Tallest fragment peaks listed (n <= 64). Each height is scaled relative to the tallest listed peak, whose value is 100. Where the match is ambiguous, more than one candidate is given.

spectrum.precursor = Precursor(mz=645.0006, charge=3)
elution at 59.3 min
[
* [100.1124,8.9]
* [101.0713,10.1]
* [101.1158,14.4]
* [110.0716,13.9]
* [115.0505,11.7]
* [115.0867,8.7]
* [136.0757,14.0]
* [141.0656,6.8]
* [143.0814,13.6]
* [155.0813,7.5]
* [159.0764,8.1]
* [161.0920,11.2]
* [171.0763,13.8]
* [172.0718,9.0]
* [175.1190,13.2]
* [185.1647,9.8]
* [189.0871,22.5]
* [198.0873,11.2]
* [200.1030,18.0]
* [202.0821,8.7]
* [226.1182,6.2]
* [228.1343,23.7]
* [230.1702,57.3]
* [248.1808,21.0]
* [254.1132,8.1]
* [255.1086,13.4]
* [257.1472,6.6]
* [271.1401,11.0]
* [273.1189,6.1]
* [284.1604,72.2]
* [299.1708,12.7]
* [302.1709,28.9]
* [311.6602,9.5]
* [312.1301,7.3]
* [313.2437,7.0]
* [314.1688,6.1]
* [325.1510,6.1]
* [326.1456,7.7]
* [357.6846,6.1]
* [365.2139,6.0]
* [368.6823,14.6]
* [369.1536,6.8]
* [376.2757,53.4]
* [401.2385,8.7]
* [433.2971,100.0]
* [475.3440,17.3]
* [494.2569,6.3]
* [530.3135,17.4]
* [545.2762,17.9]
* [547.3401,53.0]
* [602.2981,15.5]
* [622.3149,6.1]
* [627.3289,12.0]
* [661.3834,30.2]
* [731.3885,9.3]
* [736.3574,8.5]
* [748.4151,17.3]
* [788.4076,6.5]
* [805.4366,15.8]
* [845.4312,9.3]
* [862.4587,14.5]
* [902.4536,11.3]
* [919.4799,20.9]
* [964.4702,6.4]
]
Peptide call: TSIVQAAAGGGTGGGSNNGK[TMT6plex]
Confidence: 0.99
Modifications: a TMT 6/10/11-plex tag on K20
Formula: C75[13C]4H134N25[15N]O30
Theoretical neutral mass: 1931.9864 Da
Error: -3.3 ppm
Intensity explained: 70%
Protein: PDZ and LIM domain protein 7 (Pdlim7, Q3TJD7)
Neutral mass: 1931.980 Da
Ion assignments:
[
* [100.1124,8.9] unassigned
* [101.0713,10.1] imm. Q
* [101.1158,14.4] unassigned
* [110.0716,13.9] unassigned
* [115.0505,11.7] internal-GG
* [115.0867,8.7] internal-AA-CO
* [136.0757,14.0] unassigned
* [141.0656,6.8] internal-GT-H2O
* [143.0814,13.6] internal-AA
* [155.0813,7.5] unassigned
* [159.0764,8.1] internal-GT
* [161.0920,11.2] a2
* [171.0763,13.8] b2-H2O
* [172.0718,9.0] internal-NG
* [175.1190,13.2] unassigned
* [185.1647,9.8] unassigned
* [189.0871,22.5] b2
* [198.0873,11.2] unassigned
* [200.1030,18.0] internal-QA
* [202.0821,8.7] internal-SN
* [226.1182,6.2] unassigned
* [228.1343,23.7] internal-VQ
* [230.1702,57.3] tag ion
* [248.1808,21.0] unassigned
* [254.1132,8.1] unassigned
* [255.1086,13.4] unassigned
* [257.1472,6.6] unassigned
* [271.1401,11.0] internal-QAA
* [273.1189,6.1] internal-GGGT
* [284.1604,72.2] b3-H2O
* [299.1708,12.7] internal-VQA
* [302.1709,28.9] b3
* [311.6602,9.5] unassigned
* [312.1301,7.3] unassigned
* [313.2437,7.0] unassigned
* [314.1688,6.1] unassigned
* [325.1510,6.1] unassigned
* [326.1456,7.7] unassigned
* [357.6846,6.1] unassigned
* [365.2139,6.0] unassigned
* [368.6823,14.6] unassigned
* [369.1536,6.8] unassigned
* [376.2757,53.4] y1
* [401.2385,8.7] b4
* [433.2971,100.0] y2
* [475.3440,17.3] unassigned
* [494.2569,6.3] unassigned
* [530.3135,17.4] y3-NH3
* [545.2762,17.9] unassigned
* [547.3401,53.0] y3
* [602.2981,15.5] unassigned
* [622.3149,6.1] unassigned
* [627.3289,12.0] unassigned
* [661.3834,30.2] y4
* [731.3885,9.3] y5-NH3
* [736.3574,8.5] unassigned
* [748.4151,17.3] y5
* [788.4076,6.5] y6-NH3
* [805.4366,15.8] y6
* [845.4312,9.3] y7-NH3
* [862.4587,14.5] y7
* [902.4536,11.3] y8-NH3
* [919.4799,20.9] y8
* [964.4702,6.4] unassigned
]

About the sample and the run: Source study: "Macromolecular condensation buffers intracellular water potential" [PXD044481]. The sample analysed here came from Mus musculus. The sample: material: primary lung fibroblasts; tmt channels: control, hypoosmotic, hyperosmotic, low temperature, high temperature (duplicates) mixed in one run. Enzyme: trypsin. Instrument and fragmentation method: Q Exactive, HCD.